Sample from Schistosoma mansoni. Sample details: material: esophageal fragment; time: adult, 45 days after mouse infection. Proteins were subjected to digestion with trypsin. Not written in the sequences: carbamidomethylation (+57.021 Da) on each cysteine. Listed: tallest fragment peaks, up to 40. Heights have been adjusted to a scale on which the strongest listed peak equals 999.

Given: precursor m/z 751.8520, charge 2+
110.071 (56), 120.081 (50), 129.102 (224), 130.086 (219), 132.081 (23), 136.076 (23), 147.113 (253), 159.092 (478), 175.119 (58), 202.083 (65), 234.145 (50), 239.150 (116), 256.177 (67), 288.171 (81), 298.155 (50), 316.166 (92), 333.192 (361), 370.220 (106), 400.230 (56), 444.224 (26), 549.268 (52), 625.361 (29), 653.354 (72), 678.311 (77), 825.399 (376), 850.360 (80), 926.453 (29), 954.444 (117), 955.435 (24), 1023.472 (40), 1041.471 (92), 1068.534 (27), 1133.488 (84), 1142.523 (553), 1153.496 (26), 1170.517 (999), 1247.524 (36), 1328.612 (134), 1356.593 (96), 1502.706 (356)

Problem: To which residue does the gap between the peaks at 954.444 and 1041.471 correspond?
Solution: The peaks are 87.027 apart, matching serine (S) with residue mass 87.032.

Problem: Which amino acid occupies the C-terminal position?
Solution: Lysine, symbol K.

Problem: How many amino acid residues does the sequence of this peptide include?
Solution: Length: 12 residues.

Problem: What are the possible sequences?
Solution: VRNPWGDESEWK (very high, 99%)

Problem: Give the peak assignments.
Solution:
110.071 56 unknown
120.081 50 unknown
129.102 224 y1-H2O+
130.086 219 y1-NH3+
132.081 23 unknown
136.076 23 unknown
147.113 253 y1+
159.092 478 imm. W
175.119 58 unknown
202.083 65 unknown
234.145 50 unknown
239.150 116 b2-NH3+
256.177 67 b2+
288.171 81 unknown
298.155 50 unknown
316.166 92 y2-NH3+
333.192 361 y2+
370.220 106 b3+
400.230 56 unknown
444.224 26 y3-H2O+
549.268 52 y4+
625.361 29 a5+
653.354 72 b5+
678.311 77 y5+
825.399 376 b7+
850.360 80 y7+
926.453 29 a8+
954.444 117 b8+
955.435 24 unknown
1023.472 40 b9-H2O+
1041.471 92 b9+
1068.534 27 unknown
1133.488 84 y9+
1142.523 553 a10+
1153.496 26 b10-NH3+
1170.517 999 b10+
1247.524 36 y10+
1328.612 134 unknown
1356.593 96 b11+
1502.706 356 prec+